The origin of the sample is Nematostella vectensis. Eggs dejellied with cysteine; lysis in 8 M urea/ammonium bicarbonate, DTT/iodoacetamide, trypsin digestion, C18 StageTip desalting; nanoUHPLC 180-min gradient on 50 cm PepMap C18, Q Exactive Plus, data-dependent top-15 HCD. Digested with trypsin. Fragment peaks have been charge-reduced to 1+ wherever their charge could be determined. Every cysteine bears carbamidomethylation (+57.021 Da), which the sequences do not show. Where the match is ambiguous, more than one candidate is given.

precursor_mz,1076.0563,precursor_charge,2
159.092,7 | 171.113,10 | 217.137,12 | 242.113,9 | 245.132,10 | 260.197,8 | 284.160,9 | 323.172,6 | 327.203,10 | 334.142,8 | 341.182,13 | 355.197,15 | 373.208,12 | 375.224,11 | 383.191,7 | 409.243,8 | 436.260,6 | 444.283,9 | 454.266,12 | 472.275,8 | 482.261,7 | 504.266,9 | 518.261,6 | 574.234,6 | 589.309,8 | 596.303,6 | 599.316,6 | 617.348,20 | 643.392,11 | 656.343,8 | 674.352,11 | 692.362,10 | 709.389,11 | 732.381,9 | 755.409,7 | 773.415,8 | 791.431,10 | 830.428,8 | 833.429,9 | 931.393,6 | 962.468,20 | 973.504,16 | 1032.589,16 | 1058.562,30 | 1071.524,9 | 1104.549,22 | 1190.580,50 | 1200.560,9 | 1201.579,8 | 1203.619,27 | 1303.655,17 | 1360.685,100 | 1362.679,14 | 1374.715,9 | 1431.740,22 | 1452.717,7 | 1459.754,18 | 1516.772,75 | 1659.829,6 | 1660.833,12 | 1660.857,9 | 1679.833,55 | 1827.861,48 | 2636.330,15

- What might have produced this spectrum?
  1) VASTLYGVGILDETDLEDIK	0.99

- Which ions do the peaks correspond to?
  b2 (171.113), y2 (260.197), internal GVGI (327.203), b4-H2O (341.182), internal ASTL (373.208), y3 (375.224), a5 (444.283), b5-H2O (454.266), b5 (472.275), y4 (504.266), y5 (617.348), b7-H2O (674.352), b7 (692.362), y6 (732.381), b8-H2O (773.415), b8 (791.431), y7 (833.429), y8 (962.468), y10 (1190.580), y11 (1303.655), y12 (1360.685), y13 (1459.754), y14 (1516.772), y15 (1679.833)